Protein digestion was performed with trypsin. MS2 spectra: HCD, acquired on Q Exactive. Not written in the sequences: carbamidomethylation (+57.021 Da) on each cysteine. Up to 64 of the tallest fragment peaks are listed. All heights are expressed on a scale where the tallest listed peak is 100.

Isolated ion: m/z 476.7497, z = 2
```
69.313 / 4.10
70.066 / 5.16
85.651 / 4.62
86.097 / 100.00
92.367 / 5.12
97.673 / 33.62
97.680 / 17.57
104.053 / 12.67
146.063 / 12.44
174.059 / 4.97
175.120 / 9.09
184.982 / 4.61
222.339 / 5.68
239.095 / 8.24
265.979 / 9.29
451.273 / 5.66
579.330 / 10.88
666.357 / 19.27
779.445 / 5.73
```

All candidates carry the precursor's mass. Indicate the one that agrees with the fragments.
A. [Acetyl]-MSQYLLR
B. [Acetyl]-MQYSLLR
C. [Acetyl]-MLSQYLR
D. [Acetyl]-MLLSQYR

Candidate C. Count the b and y ions that match: 3 for A, 3 for B, 6 for C and 4 for D.

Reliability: almost certain, 99%
Labelled peaks:
L/I immonium	86.097
M immonium	104.053
a1	146.063
b1	174.059
y1	175.120
y3	451.273
y4	579.330
y5	666.357
y6	779.445